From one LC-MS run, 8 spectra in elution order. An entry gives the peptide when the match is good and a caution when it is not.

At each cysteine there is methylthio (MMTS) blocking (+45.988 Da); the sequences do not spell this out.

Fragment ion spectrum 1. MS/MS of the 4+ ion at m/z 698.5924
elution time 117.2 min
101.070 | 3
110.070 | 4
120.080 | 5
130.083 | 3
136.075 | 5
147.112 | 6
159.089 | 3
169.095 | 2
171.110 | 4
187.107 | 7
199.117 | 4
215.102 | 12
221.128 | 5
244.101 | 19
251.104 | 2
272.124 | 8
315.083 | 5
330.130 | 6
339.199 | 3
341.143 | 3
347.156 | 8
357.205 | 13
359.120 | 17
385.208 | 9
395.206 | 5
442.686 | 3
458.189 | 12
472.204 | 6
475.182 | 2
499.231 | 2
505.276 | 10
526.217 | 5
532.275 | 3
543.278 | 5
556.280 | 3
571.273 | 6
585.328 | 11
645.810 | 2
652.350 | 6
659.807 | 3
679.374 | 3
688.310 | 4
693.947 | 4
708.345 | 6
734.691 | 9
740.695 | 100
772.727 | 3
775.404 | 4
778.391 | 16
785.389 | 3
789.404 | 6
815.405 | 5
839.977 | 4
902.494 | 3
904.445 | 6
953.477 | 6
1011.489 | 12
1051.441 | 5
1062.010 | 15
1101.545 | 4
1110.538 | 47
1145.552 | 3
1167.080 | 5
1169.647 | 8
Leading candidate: VDDQLPTDVEEHNEPGLLHFPNFK with an M+1 precursor [99%]
Mods: none
Chemical formula: C125H184N32O41
Organism: Heligmosomoides polygyrus
Observed mass: 2790.340 Da (M+1 peak)
Fragment assignments:
101.070 | 3 imm. Q
110.070 | 4 imm. H
120.080 | 5 imm. F
130.083 | 3 unknown
136.075 | 5 unknown
147.112 | 6 y1
159.089 | 3 unknown
169.095 | 2 unknown
171.110 | 4 unknown
187.107 | 7 a2
199.117 | 4 unknown
215.102 | 12 b2
221.128 | 5 unknown
244.101 | 19 unknown
251.104 | 2 unknown
272.124 | 8 unknown
315.083 | 5 unknown
330.130 | 6 b3
339.199 | 3 y8^3
341.143 | 3 internal NEP
347.156 | 8 unknown
357.205 | 13 unknown
359.120 | 17 internal DDQ
385.208 | 9 unknown
395.206 | 5 y6^2
442.686 | 3 unknown
458.189 | 12 b4
472.204 | 6 internal DDQL
475.182 | 2 unknown
499.231 | 2 unknown
505.276 | 10 y4
526.217 | 5 unknown
532.275 | 3 unknown
543.278 | 5 a5
556.280 | 3 unknown
571.273 | 6 b5
585.328 | 11 y10^2
645.810 | 2 unknown
652.350 | 6 y5
659.807 | 3 unknown
679.374 | 3 unknown
688.310 | 4 unknown
693.947 | 4 unknown
708.345 | 6 y18^3
734.691 | 9 unknown
740.695 | 100 y19^3
772.727 | 3 unknown
775.404 | 4 y13^2
778.391 | 16 y20^3
785.389 | 3 unknown
789.404 | 6 y6
815.405 | 5 unknown
839.977 | 4 unknown
902.494 | 3 y7
904.445 | 6 y15^2
953.477 | 6 unknown
1011.489 | 12 y17^2
1051.441 | 5 unknown
1062.010 | 15 y18^2
1101.545 | 4 y19-H2O^2
1110.538 | 47 y19^2
1145.552 | 3 unknown
1167.080 | 5 y20^2
1169.647 | 8 y10

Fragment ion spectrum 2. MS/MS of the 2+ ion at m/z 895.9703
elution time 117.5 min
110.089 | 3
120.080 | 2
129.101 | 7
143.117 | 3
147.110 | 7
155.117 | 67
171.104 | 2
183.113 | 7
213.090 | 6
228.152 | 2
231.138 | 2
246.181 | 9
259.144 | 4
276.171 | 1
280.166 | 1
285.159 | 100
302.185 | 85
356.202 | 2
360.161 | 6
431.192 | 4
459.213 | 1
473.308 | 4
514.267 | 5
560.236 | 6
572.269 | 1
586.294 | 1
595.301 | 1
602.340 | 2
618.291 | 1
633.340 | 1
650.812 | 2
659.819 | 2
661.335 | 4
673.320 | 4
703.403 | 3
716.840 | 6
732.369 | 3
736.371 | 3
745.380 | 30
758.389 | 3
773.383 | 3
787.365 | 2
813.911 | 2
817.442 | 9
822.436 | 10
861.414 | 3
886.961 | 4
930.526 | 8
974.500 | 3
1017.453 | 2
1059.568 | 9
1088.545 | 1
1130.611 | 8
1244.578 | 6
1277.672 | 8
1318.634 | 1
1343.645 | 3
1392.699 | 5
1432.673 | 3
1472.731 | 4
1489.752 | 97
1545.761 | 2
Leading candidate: [+26.0157]-FKPDFAEINTENIVK [60%]
Observed mass: 1789.926 Da
Fragment assignments:
110.089 | 3 unknown
120.080 | 2 imm. F
129.101 | 7 y1-H2O
143.117 | 3 unknown
147.110 | 7 unknown
155.117 | 67 unknown
171.104 | 2 unknown
183.113 | 7 unknown
213.090 | 6 unknown
228.152 | 2 unknown
231.138 | 2 unknown
246.181 | 9 y2
259.144 | 4 unknown
276.171 | 1 unknown
280.166 | 1 unknown
285.159 | 100 b2-NH3
302.185 | 85 b2
356.202 | 2 unknown
360.161 | 6 unknown
431.192 | 4 internal PDFA
459.213 | 1 unknown
473.308 | 4 y4
514.267 | 5 b4
560.236 | 6 internal PDFAE
572.269 | 1 unknown
586.294 | 1 b10-H2O^2
595.301 | 1 b10^2
602.340 | 2 unknown
618.291 | 1 unknown
633.340 | 1 a5
650.812 | 2 b11-H2O^2
659.819 | 2 b11^2
661.335 | 4 b5
673.320 | 4 internal PDFAEI
703.403 | 3 y6
716.840 | 6 b12^2
732.369 | 3 b6
736.371 | 3 y13-H2O^2
745.380 | 30 y13^2
758.389 | 3 unknown
773.383 | 3 b13^2
787.365 | 2 unknown
813.911 | 2 b14-H2O^2
817.442 | 9 y7
822.436 | 10 unknown
861.414 | 3 b7
886.961 | 4 precursor-H2O^2
930.526 | 8 y8
974.500 | 3 b8
1017.453 | 2 unknown
1059.568 | 9 y9
1088.545 | 1 b9
1130.611 | 8 y10
1244.578 | 6 unknown
1277.672 | 8 y11
1318.634 | 1 b11
1343.645 | 3 unknown
1392.699 | 5 y12
1432.673 | 3 b12
1472.731 | 4 y13-NH3
1489.752 | 97 y13
1545.761 | 2 b13

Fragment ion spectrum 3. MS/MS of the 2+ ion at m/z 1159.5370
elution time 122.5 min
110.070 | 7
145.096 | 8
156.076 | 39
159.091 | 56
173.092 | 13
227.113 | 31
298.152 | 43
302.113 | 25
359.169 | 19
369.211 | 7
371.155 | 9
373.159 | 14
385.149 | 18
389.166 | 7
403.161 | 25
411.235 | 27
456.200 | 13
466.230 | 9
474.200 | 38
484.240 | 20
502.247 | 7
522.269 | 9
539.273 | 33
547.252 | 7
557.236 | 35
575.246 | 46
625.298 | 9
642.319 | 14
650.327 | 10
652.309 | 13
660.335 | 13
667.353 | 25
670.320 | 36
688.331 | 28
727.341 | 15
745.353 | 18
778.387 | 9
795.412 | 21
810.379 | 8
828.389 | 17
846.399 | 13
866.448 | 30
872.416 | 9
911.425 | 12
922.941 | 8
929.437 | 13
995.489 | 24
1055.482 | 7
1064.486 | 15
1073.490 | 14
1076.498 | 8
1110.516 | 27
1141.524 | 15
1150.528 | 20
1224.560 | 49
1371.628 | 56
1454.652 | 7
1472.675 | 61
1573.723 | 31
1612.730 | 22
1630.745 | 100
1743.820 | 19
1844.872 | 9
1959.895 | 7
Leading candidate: TAWDTLGTTFNDEAQQQLAAH [99%]
Mods: none
Chemical formula: C100H148N28O36
Mass error: -0.7 ppm
Observed mass: 2317.059 Da
Fragment assignments:
110.070 | 7 imm. H
145.096 | 8 a2
156.076 | 39 y1
159.091 | 56 imm. W
173.092 | 13 b2
227.113 | 31 y2
298.152 | 43 y3
302.113 | 25 internal WD
359.169 | 19 b3
369.211 | 7 unknown
371.155 | 9 unknown
373.159 | 14 unknown
385.149 | 18 internal WDT-H2O
389.166 | 7 unknown
403.161 | 25 internal WDT
411.235 | 27 y4
456.200 | 13 unknown
466.230 | 9 unknown
474.200 | 38 b4
484.240 | 20 unknown
502.247 | 7 unknown
522.269 | 9 y5-NH3
539.273 | 33 unknown
547.252 | 7 y10-NH3^2
557.236 | 35 b5-H2O
575.246 | 46 b5
625.298 | 9 unknown
642.319 | 14 unknown
650.327 | 10 y6-NH3
652.309 | 13 unknown
660.335 | 13 a6
667.353 | 25 y6
670.320 | 36 b6-H2O
688.331 | 28 b6
727.341 | 15 b7-H2O
745.353 | 18 b7
778.387 | 9 y7-NH3
795.412 | 21 y7
810.379 | 8 unknown
828.389 | 17 b8-H2O
846.399 | 13 b8
866.448 | 30 y8
872.416 | 9 y16^2
911.425 | 12 unknown
922.941 | 8 y17^2
929.437 | 13 b9-H2O
995.489 | 24 y9
1055.482 | 7 unknown
1064.486 | 15 y19-H2O^2
1073.490 | 14 y19^2
1076.498 | 8 b10-H2O
1110.516 | 27 y10
1141.524 | 15 unknown
1150.528 | 20 precursor-H2O^2
1224.560 | 49 y11
1371.628 | 56 y12
1454.652 | 7 y13-H2O
1472.675 | 61 y13
1573.723 | 31 y14
1612.730 | 22 y15-H2O
1630.745 | 100 y15
1743.820 | 19 y16
1844.872 | 9 y17
1959.895 | 7 y18

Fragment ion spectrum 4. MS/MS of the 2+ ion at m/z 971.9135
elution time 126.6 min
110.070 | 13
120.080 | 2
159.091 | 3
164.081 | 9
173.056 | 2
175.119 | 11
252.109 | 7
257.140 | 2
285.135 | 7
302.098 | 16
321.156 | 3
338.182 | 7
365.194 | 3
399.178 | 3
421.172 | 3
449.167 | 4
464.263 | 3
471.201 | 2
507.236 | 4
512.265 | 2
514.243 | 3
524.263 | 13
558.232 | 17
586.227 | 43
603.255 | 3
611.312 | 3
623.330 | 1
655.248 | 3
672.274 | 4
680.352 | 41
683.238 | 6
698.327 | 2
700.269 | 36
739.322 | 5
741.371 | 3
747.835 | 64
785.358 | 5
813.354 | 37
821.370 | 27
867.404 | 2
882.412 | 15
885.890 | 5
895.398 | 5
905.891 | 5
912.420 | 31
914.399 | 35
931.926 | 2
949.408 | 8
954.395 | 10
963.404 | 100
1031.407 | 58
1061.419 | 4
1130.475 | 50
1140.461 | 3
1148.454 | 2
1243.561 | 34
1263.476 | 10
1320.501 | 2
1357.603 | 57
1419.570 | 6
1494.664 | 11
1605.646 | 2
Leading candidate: N[+0.9840]GEFHNLVCSDGVWYR [99%]
Mods: deamidation on N1
Chemical formula: C85H119N23O26S2
Mass error: -0.7 ppm
Organism: Heligmosomoides polygyrus
Observed mass: 1941.812 Da
Fragment assignments:
110.070 | 13 imm. H
120.080 | 2 imm. F
159.091 | 3 imm. W
164.081 | 9 unknown
173.056 | 2 b2
175.119 | 11 y1
252.109 | 7 internal HN
257.140 | 2 internal FH-CO
285.135 | 7 internal FH
302.098 | 16 b3
321.156 | 3 y2-NH3
338.182 | 7 y2
365.194 | 3 internal HNL
399.178 | 3 internal FHN
421.172 | 3 a4
449.167 | 4 b4
464.263 | 3 internal HNLV
471.201 | 2 internal GEFH
507.236 | 4 y3-NH3
512.265 | 2 internal FHNL
514.243 | 3 unknown
524.263 | 13 y3
558.232 | 17 a5
586.227 | 43 b5
603.255 | 3 unknown
611.312 | 3 unknown
623.330 | 1 y4
655.248 | 3 unknown
672.274 | 4 a6
680.352 | 41 y5
683.238 | 6 b6-NH3
698.327 | 2 unknown
700.269 | 36 b6
739.322 | 5 y12-NH3^2
741.371 | 3 unknown
747.835 | 64 y12^2
785.358 | 5 a7
813.354 | 37 b7
821.370 | 27 y13^2
867.404 | 2 unknown
882.412 | 15 y7
885.890 | 5 y14^2
895.398 | 5 b8-NH3
905.891 | 5 y15-NH3^2
912.420 | 31 b8
914.399 | 35 y15^2
931.926 | 2 unknown
949.408 | 8 unknown
954.395 | 10 unknown
963.404 | 100 precursor-NH3^2
1031.407 | 58 y8
1061.419 | 4 b9
1130.475 | 50 y9
1140.461 | 3 unknown
1148.454 | 2 b10
1243.561 | 34 y10
1263.476 | 10 b11
1320.501 | 2 b12
1357.603 | 57 y11
1419.570 | 6 b13
1494.664 | 11 y12
1605.646 | 2 b14

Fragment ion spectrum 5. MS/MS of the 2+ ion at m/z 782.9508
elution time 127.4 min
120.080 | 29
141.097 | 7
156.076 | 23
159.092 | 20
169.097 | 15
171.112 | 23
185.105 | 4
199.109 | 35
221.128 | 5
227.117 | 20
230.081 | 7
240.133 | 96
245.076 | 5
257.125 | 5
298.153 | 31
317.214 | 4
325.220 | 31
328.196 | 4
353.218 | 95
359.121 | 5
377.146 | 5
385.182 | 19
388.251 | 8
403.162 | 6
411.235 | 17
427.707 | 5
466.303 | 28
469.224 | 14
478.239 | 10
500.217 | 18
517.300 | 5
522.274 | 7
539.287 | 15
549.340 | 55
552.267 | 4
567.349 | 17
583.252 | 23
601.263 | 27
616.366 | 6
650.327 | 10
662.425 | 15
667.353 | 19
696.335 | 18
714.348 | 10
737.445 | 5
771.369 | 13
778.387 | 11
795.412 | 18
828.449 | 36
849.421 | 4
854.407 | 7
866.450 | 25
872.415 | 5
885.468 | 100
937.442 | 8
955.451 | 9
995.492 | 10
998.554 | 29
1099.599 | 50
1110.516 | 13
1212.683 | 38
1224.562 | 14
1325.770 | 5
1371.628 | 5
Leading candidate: [+26.0157]-AAAILTLGPDVEAGLK [85%]
Mods: an acetaldehyde adduct on the N-terminus
Mass error: -0.1 ppm
Organism: Heligmosomoides polygyrus
Observed mass: 1563.887 Da
Fragment assignments:
120.080 | 29 unknown
141.097 | 7 unknown
156.076 | 23 unknown
159.092 | 20 unknown
169.097 | 15 b2
171.112 | 23 internal LG
185.105 | 4 unknown
199.109 | 35 unknown
221.128 | 5 unknown
227.117 | 20 unknown
230.081 | 7 unknown
240.133 | 96 b3
245.076 | 5 unknown
257.125 | 5 unknown
298.153 | 31 unknown
317.214 | 4 y3
325.220 | 31 unknown
328.196 | 4 unknown
353.218 | 95 b4
359.121 | 5 unknown
377.146 | 5 unknown
385.182 | 19 unknown
388.251 | 8 y4
403.162 | 6 unknown
411.235 | 17 unknown
427.707 | 5 unknown
466.303 | 28 b5
469.224 | 14 unknown
478.239 | 10 unknown
500.217 | 18 unknown
517.300 | 5 y5
522.274 | 7 unknown
539.287 | 15 unknown
549.340 | 55 b6-H2O
552.267 | 4 unknown
567.349 | 17 b6
583.252 | 23 unknown
601.263 | 27 unknown
616.366 | 6 y6
650.327 | 10 unknown
662.425 | 15 b7-H2O
667.353 | 19 unknown
696.335 | 18 unknown
714.348 | 10 unknown
737.445 | 5 b8
771.369 | 13 unknown
778.387 | 11 unknown
795.412 | 18 unknown
828.449 | 36 y8
849.421 | 4 unknown
854.407 | 7 unknown
866.450 | 25 unknown
872.415 | 5 unknown
885.468 | 100 y9
937.442 | 8 unknown
955.451 | 9 unknown
995.492 | 10 unknown
998.554 | 29 y10
1099.599 | 50 y11
1110.516 | 13 unknown
1212.683 | 38 y12
1224.562 | 14 unknown
1325.770 | 5 y13
1371.628 | 5 unknown

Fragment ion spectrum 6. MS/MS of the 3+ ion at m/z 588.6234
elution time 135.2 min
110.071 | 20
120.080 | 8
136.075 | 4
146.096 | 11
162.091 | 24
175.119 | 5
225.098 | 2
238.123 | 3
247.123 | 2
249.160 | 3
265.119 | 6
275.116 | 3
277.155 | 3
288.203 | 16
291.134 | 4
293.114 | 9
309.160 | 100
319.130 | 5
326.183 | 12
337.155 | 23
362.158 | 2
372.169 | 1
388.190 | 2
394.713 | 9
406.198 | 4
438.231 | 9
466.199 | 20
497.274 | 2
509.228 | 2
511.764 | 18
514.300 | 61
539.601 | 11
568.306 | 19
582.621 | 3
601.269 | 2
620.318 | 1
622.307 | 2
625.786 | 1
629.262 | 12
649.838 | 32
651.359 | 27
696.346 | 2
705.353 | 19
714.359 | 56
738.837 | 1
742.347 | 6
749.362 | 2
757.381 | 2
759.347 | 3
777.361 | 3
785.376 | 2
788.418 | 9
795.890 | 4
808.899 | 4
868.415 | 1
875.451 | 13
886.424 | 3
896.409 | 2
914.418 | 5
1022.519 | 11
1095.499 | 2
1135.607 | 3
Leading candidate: [+26.0157]-FYEYLFSHHPELR [85%]
Mods: an acetaldehyde adduct on the N-terminus
Mass error: +0.9 ppm
Observed mass: 1762.848 Da
Fragment assignments:
110.071 | 20 imm. H
120.080 | 8 imm. F
136.075 | 4 imm. Y
146.096 | 11 a1
162.091 | 24 unknown
175.119 | 5 y1
225.098 | 2 internal SH
238.123 | 3 unknown
247.123 | 2 unknown
249.160 | 3 internal YL-CO
265.119 | 6 internal YE-CO
275.116 | 3 unknown
277.155 | 3 internal YL
288.203 | 16 y2
291.134 | 4 unknown
293.114 | 9 internal YE
309.160 | 100 a2
319.130 | 5 unknown
326.183 | 12 y5^2
337.155 | 23 b2
362.158 | 2 internal SHH
372.169 | 1 internal FSH
388.190 | 2 internal EYL-H2O
394.713 | 9 y6^2
406.198 | 4 internal EYL
438.231 | 9 y7^2
466.199 | 20 b3
497.274 | 2 y4-NH3
509.228 | 2 internal FSHH
511.764 | 18 y8^2
514.300 | 61 y4
539.601 | 11 unknown
568.306 | 19 y9^2
582.621 | 3 precursor-H2O^3
601.269 | 2 a4
620.318 | 1 unknown
622.307 | 2 unknown
625.786 | 1 b9^2
629.262 | 12 b4
649.838 | 32 y10^2
651.359 | 27 y5
696.346 | 2 unknown
705.353 | 19 y11-H2O^2
714.359 | 56 y11^2
738.837 | 1 b11^2
742.347 | 6 b5
749.362 | 2 unknown
757.381 | 2 unknown
759.347 | 3 unknown
777.361 | 3 unknown
785.376 | 2 unknown
788.418 | 9 y6
795.890 | 4 y12^2
808.899 | 4 unknown
868.415 | 1 unknown
875.451 | 13 y7
886.424 | 3 unknown
896.409 | 2 unknown
914.418 | 5 unknown
1022.519 | 11 y8
1095.499 | 2 b8-H2O
1135.607 | 3 y9

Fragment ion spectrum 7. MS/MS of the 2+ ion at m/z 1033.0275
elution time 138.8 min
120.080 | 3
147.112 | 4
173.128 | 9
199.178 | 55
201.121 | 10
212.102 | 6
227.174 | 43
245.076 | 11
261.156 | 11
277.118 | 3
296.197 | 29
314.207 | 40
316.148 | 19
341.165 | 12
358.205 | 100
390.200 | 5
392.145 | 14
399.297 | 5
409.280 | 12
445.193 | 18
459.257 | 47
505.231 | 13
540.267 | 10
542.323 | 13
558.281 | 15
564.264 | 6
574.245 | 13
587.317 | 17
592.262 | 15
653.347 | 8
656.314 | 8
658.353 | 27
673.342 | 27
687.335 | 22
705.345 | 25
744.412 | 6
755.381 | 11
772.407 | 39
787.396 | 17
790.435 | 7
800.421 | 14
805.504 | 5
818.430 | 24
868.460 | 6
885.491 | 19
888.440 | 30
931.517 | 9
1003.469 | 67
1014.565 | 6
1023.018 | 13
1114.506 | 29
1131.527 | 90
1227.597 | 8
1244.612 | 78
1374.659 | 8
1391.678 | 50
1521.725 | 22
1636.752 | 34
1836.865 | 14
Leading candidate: LISLDEFLQDTEAQTPNK with an M+3 precursor [99%]
Mods: none
Chemical formula: C90H144N22O33
Organism: Heligmosomoides polygyrus
Observed mass: 2064.040 Da (M+3 peak)
Fragment assignments:
120.080 | 3 imm. F
147.112 | 4 y1
173.128 | 9 unknown
199.178 | 55 a2
201.121 | 10 unknown
212.102 | 6 internal PN
227.174 | 43 b2
245.076 | 11 internal DE
261.156 | 11 y2
277.118 | 3 internal EF
296.197 | 29 b3-H2O
314.207 | 40 b3
316.148 | 19 internal SLD
341.165 | 12 unknown
358.205 | 100 y3
390.200 | 5 internal EFL
392.145 | 14 internal DEF
399.297 | 5 unknown
409.280 | 12 b4-H2O
445.193 | 18 internal SLDE
459.257 | 47 y4
505.231 | 13 internal LDEF
540.267 | 10 unknown
542.323 | 13 b5
558.281 | 15 unknown
564.264 | 6 unknown
574.245 | 13 unknown
587.317 | 17 y5
592.262 | 15 unknown
653.347 | 8 b6-H2O
656.314 | 8 unknown
658.353 | 27 y6
673.342 | 27 unknown
687.335 | 22 y12-H2O^2
705.345 | 25 unknown
744.412 | 6 unknown
755.381 | 11 unknown
772.407 | 39 unknown
787.396 | 17 y7
790.435 | 7 a7
800.421 | 14 b7-H2O
805.504 | 5 unknown
818.430 | 24 b7
868.460 | 6 unknown
885.491 | 19 unknown
888.440 | 30 y8
931.517 | 9 b8
1003.469 | 67 y9
1014.565 | 6 unknown
1023.018 | 13 precursor-NH3^2
1114.506 | 29 y10-NH3
1131.527 | 90 y10
1227.597 | 8 y11-NH3
1244.612 | 78 y11
1374.659 | 8 y12-NH3
1391.678 | 50 y12
1521.725 | 22 unknown
1636.752 | 34 unknown
1836.865 | 14 unknown

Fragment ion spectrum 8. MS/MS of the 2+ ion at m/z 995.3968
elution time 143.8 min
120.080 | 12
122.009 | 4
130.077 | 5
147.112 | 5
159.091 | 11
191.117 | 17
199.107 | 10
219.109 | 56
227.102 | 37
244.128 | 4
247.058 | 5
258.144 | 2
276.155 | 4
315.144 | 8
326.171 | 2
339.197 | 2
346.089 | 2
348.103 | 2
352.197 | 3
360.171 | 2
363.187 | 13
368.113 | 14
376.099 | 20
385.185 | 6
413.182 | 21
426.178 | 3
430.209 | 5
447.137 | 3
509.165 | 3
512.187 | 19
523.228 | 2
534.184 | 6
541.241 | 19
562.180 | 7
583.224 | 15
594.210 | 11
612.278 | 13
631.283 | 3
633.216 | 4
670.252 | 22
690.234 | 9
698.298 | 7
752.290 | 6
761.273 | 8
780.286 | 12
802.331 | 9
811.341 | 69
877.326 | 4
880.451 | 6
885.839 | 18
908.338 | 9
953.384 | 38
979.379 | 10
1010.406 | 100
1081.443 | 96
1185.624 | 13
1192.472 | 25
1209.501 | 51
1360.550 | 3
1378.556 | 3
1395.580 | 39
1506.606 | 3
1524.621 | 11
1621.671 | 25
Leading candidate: FACPEWQAGPWSACSEK with an M+1 precursor [99%]
Mods: only the fixed ones
Chemical formula: C87H121N21O25S4
Observed mass: 1988.779 Da (M+1 peak)
Fragment assignments:
120.080 | 12 imm. F
122.009 | 4 unknown
130.077 | 5 unknown
147.112 | 5 y1
159.091 | 11 imm. W
191.117 | 17 a2
199.107 | 10 internal PE-CO
219.109 | 56 b2
227.102 | 37 internal PE
244.128 | 4 unknown
247.058 | 5 internal CP
258.144 | 2 y2-H2O
276.155 | 4 y2
315.144 | 8 internal WQ
326.171 | 2 unknown
339.197 | 2 unknown
346.089 | 2 unknown
348.103 | 2 unknown
352.197 | 3 unknown
360.171 | 2 unknown
363.187 | 13 y3
368.113 | 14 b3
376.099 | 20 internal CPE
385.185 | 6 unknown
413.182 | 21 internal PEW
426.178 | 3 unknown
430.209 | 5 unknown
447.137 | 3 internal ACPE
509.165 | 3 unknown
512.187 | 19 y4
523.228 | 2 unknown
534.184 | 6 unknown
541.241 | 19 internal PEWQ
562.180 | 7 internal CPEW
583.224 | 15 y5
594.210 | 11 b5
612.278 | 13 internal PEWQA
631.283 | 3 unknown
633.216 | 4 unknown
670.252 | 22 y6
690.234 | 9 unknown
698.298 | 7 y12^2
752.290 | 6 a6
761.273 | 8 unknown
780.286 | 12 b6
802.331 | 9 y14-H2O^2
811.341 | 69 y14^2
877.326 | 4 y15-NH3^2
880.451 | 6 unknown
885.839 | 18 y15^2
908.338 | 9 b7
953.384 | 38 y8
979.379 | 10 b8
1010.406 | 100 y9
1081.443 | 96 y10
1185.624 | 13 unknown
1192.472 | 25 y11-NH3
1209.501 | 51 y11
1360.550 | 3 unknown
1378.556 | 3 y12-NH3
1395.580 | 39 y12
1506.606 | 3 y13-H2O
1524.621 | 11 y13
1621.671 | 25 y14

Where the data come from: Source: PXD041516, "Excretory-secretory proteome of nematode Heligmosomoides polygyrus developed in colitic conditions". Sample: Heligmosomoides polygyrus bakeri. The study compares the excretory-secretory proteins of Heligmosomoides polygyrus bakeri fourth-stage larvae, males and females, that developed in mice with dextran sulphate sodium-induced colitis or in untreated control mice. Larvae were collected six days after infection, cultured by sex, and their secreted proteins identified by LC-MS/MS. Experimental condition: material: excretory-secretory products; time: L4 stage (6 days post infection). Proteins were subjected to digestion with trypsin. Instrument: LTQ Orbitrap Elite.